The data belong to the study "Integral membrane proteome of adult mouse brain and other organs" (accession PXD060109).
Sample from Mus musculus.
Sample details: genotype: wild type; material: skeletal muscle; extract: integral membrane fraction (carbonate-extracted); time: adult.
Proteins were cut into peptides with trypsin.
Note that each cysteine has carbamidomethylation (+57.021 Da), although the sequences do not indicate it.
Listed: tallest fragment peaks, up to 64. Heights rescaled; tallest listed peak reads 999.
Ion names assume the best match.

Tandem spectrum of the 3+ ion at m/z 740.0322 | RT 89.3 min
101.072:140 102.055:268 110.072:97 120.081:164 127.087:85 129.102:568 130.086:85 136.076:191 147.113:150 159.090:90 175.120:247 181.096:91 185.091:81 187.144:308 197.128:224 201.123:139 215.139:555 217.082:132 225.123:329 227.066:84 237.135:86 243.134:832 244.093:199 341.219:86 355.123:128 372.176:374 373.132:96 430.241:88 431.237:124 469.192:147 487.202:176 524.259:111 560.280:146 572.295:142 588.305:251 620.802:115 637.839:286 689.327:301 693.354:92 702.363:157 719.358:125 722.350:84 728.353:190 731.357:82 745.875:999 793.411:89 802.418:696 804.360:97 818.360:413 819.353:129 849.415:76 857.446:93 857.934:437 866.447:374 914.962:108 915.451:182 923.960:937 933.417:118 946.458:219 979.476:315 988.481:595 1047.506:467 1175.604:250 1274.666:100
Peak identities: 101.072 Q immonium, 102.055 a1, 175.120 y1, 201.123 LS internal, 215.139 a2, 217.082 SE internal, 225.123 b2-H2O, 243.134 b2, 244.093 DQ internal, 355.123 EDQ-H2O internal, 372.176 b3, 373.132 EDQ internal, 431.237 y3, 469.192 b4-H2O, 487.202 b4, 524.259 y8^2, 560.280 y4, 588.305 y9^2, 637.839 y10^2, 689.327 y5, 693.354 y11-H2O^2, 702.363 y11^2, 728.353 b6, 745.875 y12^2, 793.411 y13-H2O^2, 802.418 y13^2, 818.360 y6, 857.446 y14-H2O^2, 857.934 y14-NH3^2, 866.447 y14^2, 914.962 y15-H2O^2, 915.451 y15-NH3^2, 923.960 y15^2, 946.458 y7, 979.476 y16-H2O^2, 988.481 y16^2, 1047.506 y8, 1175.604 y9, 1274.666 y10
Likeliest peptide: (+27.99)-TLEDQLSEVKTKEEEQQR
Est. probability: 70%
Other candidates: T(+27.99)LEDQLSEVKTKEEEQQR, probability 15%
The site of the modification is ambiguous.
Source protein: Myosin-4 (Myh4, Q5SX39)
Residues: 1255-1272
Observed mass: 2217.075 Da